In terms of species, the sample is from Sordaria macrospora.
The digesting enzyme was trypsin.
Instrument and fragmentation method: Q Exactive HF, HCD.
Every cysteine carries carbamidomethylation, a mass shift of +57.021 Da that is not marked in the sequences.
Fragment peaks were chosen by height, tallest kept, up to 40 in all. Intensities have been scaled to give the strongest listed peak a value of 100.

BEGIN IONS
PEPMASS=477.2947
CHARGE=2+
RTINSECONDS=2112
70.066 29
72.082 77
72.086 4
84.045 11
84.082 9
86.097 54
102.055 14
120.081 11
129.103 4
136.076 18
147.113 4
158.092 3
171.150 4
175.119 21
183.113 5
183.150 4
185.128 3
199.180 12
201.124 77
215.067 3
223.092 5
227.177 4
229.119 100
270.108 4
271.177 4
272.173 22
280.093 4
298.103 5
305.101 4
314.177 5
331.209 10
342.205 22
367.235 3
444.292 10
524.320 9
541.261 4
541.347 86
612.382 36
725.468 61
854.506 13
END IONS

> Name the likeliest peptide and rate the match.
VELAPLGVR (prob. 0.99)

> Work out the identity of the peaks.
  175.119 y1
  331.209 y3
  444.292 y4
  541.347 y5
  271.177 y5(2+)
  612.382 y6
  725.468 y7
  854.506 y8
  229.119 b2
  342.205 b3
  158.092 y1-NH3
  524.320 y5-NH3
  201.124 a2
  185.128 int(LA)
  367.235 int(PLGV)
  70.066 Imm-P
  72.082 Imm-V
  84.045 Imm-E-H2O
  86.097 Imm-L/I
  102.055 Imm-E

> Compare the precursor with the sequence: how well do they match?
+4.5 ppm, based on a calculated m/z of 477.2926.

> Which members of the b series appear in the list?
b2 and b3.